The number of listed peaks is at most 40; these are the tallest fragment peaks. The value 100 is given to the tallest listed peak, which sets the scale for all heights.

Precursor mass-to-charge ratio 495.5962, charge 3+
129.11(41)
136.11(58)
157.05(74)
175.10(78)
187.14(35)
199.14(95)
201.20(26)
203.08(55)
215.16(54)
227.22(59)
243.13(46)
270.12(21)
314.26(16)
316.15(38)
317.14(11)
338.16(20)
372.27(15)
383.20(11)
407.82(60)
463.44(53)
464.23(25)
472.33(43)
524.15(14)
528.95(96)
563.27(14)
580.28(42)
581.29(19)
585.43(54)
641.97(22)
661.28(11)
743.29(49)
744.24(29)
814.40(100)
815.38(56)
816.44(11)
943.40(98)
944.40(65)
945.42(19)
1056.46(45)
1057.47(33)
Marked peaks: {"175.10": "y1 +R", "338.16": "y2 +Y", "580.28": "y4 +NK", "743.29": "y5 +Y", "814.40": "y6 +A", "407.82": "y6++", "943.40": "y7 +E", "472.33": "y7++", "1056.46": "y8 +L", "528.95": "y8++", "585.43": "y9++ +L", "641.97": "y10++ +L", "203.08": "b2 +SD", "316.15": "b3 +L", "157.05": "y1-H2O", "563.27": "y4-NH3", "136.11": "imm. Y", "581.29": "y4 isotope", "744.24": "y5 isotope", "815.38": "y6 isotope", "944.40": "y7 isotope", "1057.47": "y8 isotope"}
Best candidate: SDLLLEAYNKYR
Certainty: 0.99
Also possible: none found
Molecular formula: C67H105N17O21
Share of listed intensity explained: 67%
Precursor neutral mass: 1483.767 Da

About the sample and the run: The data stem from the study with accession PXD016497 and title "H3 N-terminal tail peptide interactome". The sample is from Xenopus laevis. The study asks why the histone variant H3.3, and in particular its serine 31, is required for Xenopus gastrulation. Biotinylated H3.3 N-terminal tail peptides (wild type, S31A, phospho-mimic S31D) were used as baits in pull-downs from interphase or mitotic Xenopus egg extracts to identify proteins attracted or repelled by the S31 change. Sample details: material: egg extract; extract: biotinylated H3.3 N-terminal tail peptide pull-down, streptavidin beads. Enzyme used for proteolysis: trypsin. Instrument and fragmentation method: Orbitrap Fusion, HCD. Fragment masses are of low resolution, good to about 0.5 m/z.